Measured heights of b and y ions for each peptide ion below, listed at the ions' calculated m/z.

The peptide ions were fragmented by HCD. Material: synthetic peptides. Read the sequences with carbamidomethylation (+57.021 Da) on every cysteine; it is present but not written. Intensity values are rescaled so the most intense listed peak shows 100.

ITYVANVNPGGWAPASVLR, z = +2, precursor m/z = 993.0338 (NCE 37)
175.119/27 = y1
215.139/9 = b2
288.203/5 = y2
378.202/9 = b3
387.271/3 = y3
474.303/5 = y4
477.271/4 = b4
545.341/2 = y5
548.308/4 = b5
642.393/34 = y6
662.351/4 = b6
713.430/18 = y7
761.419/4 = b7
899.510/7 = y8
936.492/2 = y18 2+
956.531/9 = y9
1013.553/11 = y10
1110.605/100 = y11
1224.648/54 = y12
1323.717/15 = y13
1437.760/14 = y14
1508.797/18 = y15
1607.865/3 = y16

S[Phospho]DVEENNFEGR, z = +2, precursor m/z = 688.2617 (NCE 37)
175.119/15 = y1
232.140/41 = y2
283.033/4 = b2
361.183/17 = y3
382.101/10 = b3
508.251/17 = y4
622.294/19 = y5
736.337/43 = y6
865.380/63 = y7
994.422/100 = y8
1093.491/6 = y9
1208.518/2 = y10

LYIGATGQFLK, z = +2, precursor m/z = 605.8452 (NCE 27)
147.113/4 = y1
260.197/2 = y2
277.155/89 = b2
390.239/6 = b3
407.265/4 = y3
447.260/2 = b4
467.771/18 = y9 2+
518.297/2 = b5
535.324/1 = y4
549.303/3 = y10 2+
592.345/11 = y5
693.393/18 = y6
764.430/15 = y7
804.425/1 = b8
821.452/100 = y8
934.536/82 = y9
1097.599/6 = y10

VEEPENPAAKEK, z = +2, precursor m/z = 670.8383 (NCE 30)
147.113/4 = y1
229.118/73 = b2
276.155/6 = y2
358.161/22 = b3
379.214/1 = y7 2+
404.250/6 = y3
443.735/1 = y8 2+
475.287/5 = y4
492.261/80 = y9 2+
546.325/3 = y5
556.783/28 = y10 2+
584.256/2 = b5
621.304/16 = y11 2+
643.377/32 = y6
698.299/3 = b6
757.420/15 = y7
886.463/8 = y8
937.426/2 = b9
983.516/100 = y9
1112.558/24 = y10
1194.564/2 = b11
1241.601/4 = y11

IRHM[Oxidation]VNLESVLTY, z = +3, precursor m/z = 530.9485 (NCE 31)
182.081/100 = y1
277.647/4 = b4 2+
283.129/47 = y2
384.203/12 = b6 2+
407.251/4 = b3
440.745/16 = b7 2+
505.266/26 = b8 2+
548.782/58 = b9 2+
554.287/2 = b4
598.316/12 = b10 2+
653.355/4 = b5
654.858/5 = b11 2+
767.398/4 = b6
880.482/4 = b7
1009.525/2 = b8
1096.557/2 = b9
1195.625/5 = b10

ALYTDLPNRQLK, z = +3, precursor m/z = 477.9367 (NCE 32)
147.113/23 = y1
185.128/17 = b2
260.197/8 = y2
378.230/26 = y6 2+
434.772/28 = y7 2+
492.285/12 = y8 2+
542.809/35 = y9 2+
544.357/3 = y4
624.341/38 = y10 2+
658.399/7 = y5
680.883/3 = y11 2+
755.452/100 = y6
868.536/18 = y7
983.563/20 = y8
1084.611/8 = y9

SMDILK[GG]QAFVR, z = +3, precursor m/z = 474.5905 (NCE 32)
175.119/25 = y1
211.132/1 = y3 2+
219.080/21 = b2
274.187/18 = y2
334.107/46 = b3
421.256/46 = y3
431.748/23 = y6 2+
447.191/13 = b4
488.290/33 = y7 2+
492.293/75 = y4
544.832/4 = y8 2+
560.275/4 = b5
602.346/9 = y9 2+
620.352/100 = y5
802.413/2 = b6
862.489/44 = y6
975.573/28 = y7

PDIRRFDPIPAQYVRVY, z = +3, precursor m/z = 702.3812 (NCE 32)
182.081/2 = y1
450.738/100 = b7 2+
498.269/3 = y8 2+
499.264/1 = b8 2+
555.806/3 = b9 2+
995.531/5 = y8
1205.668/19 = y10
1207.658/2 = b10

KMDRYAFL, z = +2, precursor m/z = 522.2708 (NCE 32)
132.102/21 = y1
260.143/2 = b2
279.170/20 = y2
375.170/6 = b3
383.189/13 = b6 2+
456.723/20 = b7 2+
513.271/3 = y4
531.271/4 = b4
669.372/11 = y5
694.334/4 = b5
765.371/26 = b6
784.399/44 = y6
912.440/19 = b7
915.439/100 = y7

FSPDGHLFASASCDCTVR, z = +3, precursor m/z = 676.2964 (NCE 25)
175.119/4 = y1
235.108/24 = b2
375.235/1 = y3
405.665/9 = y6 2+
449.181/12 = y7 2+
484.700/4 = y8 2+
528.216/1 = y9 2+
535.266/9 = y4
650.293/16 = y5
790.851/7 = y14 2+
810.323/21 = y6
848.364/3 = y15 2+
896.891/100 = y16 2+
940.407/13 = y17 2+
968.392/10 = y8
972.457/1 = b9
1055.424/10 = y9
1059.489/3 = b10
1126.462/9 = y10
1273.530/6 = y11
1386.614/1 = y12

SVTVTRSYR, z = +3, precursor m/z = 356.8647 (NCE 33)
175.119/21 = y1
187.108/8 = b2
291.161/2 = y4 2+
338.182/3 = y2
341.685/8 = y5 2+
391.219/14 = y6 2+
425.214/11 = y3
441.743/100 = y7 2+
491.277/7 = y8 2+
682.363/3 = y5

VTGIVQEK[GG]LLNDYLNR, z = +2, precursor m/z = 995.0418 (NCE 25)
175.119/18 = y1
289.162/28 = y2
371.229/37 = b4
402.246/29 = y3
470.297/23 = b5
565.309/51 = y4
680.336/36 = y5
727.398/30 = b7
760.397/27 = y11 2+
794.379/100 = y6
809.931/97 = y12 2+
894.984/87 = y14 2+
907.463/86 = y7
945.508/33 = y15 2+
969.536/42 = b8
1020.547/94 = y8
1082.620/28 = b9
1195.704/27 = b10
1262.685/39 = y9
1391.728/68 = y10
1519.786/87 = y11
1618.855/25 = y12

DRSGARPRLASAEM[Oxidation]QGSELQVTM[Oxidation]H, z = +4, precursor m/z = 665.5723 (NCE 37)
156.077/100 = y1
272.135/3 = b2
303.112/20 = y2
322.167/6 = b6 2+
372.689/2 = y6 2+
404.160/31 = y3
413.562/3 = b12 3+
448.744/2 = b8 2+
456.576/54 = b13 3+
503.228/19 = y4
505.588/25 = b14 3+
548.274/18 = b15 3+
567.281/27 = b16 3+
596.292/15 = b17 3+
619.839/10 = b12 2+
631.287/8 = y5
639.306/31 = b18 3+
677.001/12 = b19 3+
684.361/33 = b13 2+
719.687/19 = b20 3+
744.371/9 = y6
752.710/5 = b21 3+
757.878/7 = b14 2+
850.418/2 = b16 2+
873.413/4 = y7
958.456/4 = b18 2+
960.445/5 = y8
1014.998/3 = b19 2+
1017.467/5 = y9